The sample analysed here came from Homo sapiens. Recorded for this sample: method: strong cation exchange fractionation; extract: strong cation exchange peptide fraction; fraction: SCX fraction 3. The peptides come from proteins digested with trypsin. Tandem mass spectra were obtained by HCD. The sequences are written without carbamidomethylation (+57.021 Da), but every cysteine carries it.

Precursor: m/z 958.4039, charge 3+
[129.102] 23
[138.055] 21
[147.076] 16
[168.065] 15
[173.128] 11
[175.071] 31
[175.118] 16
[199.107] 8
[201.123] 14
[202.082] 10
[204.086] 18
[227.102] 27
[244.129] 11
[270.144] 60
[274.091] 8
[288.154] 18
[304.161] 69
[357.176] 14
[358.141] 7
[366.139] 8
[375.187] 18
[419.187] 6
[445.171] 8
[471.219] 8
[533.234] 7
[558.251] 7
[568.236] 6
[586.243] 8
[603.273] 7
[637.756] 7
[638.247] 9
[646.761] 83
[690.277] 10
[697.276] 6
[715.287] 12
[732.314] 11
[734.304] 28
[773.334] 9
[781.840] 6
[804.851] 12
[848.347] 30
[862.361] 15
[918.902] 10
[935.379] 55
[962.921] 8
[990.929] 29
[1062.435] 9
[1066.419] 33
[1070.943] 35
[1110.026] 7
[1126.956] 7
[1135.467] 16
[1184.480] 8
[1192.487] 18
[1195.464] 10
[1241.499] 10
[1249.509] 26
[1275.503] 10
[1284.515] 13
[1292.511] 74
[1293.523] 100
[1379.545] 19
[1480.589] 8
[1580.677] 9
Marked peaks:
- 147.076: a_2
- 173.128: internal SL-CO
- 175.071: b_2
- 175.118: y_1
- 199.107: internal PE-CO
- 201.123: internal SL
- 202.082: internal SN
- 227.102: internal PE
- 244.129: internal DK
- 270.144: b_3-H2O
- 288.154: b_3
- 304.161: y_2
- 357.176: b_4-H2O
- 358.141: internal PEM
- 375.187: b_4
- 419.187: y_3
- 445.171: internal SPEM
- 471.219: b_5-H2O
- 533.234: y_4
- 586.243: b_6-NH3
- 603.273: b_6
- 637.756: y_11-H2O²⁺
- 638.247: y_11-NH3²⁺
- 646.761: y_11²⁺
- 690.277: y_12²⁺
- 715.287: b_7-NH3
- 732.314: b_7
- 734.304: y_6
- 781.840: b_15-H2O²⁺
- 804.851: y_14²⁺
- 848.347: y_7
- 862.361: y_15²⁺
- 918.902: y_16²⁺
- 935.379: y_8
- 990.929: y_18²⁺
- 1062.435: y_19-NH3²⁺
- 1066.419: y_9
- 1070.943: y_19²⁺
- 1126.956: y_20-NH3²⁺
- 1135.467: y_20²⁺
- 1192.487: y_21²⁺
- 1195.464: y_10
- 1249.509: y_22²⁺
- 1284.515: y_23-NH3²⁺
- 1292.511: y_11
- 1293.523: y_11+i
- 1379.545: y_12
- 1480.589: y_13
- 1580.677: b_15
Candidate peptides:
- SSLSNNECGSLDKTSPEMSNSNNDER via the M+1 peak | highly likely, 90%
Mods: only the fixed ones
Monoisotopic mass: 2871.1883 Da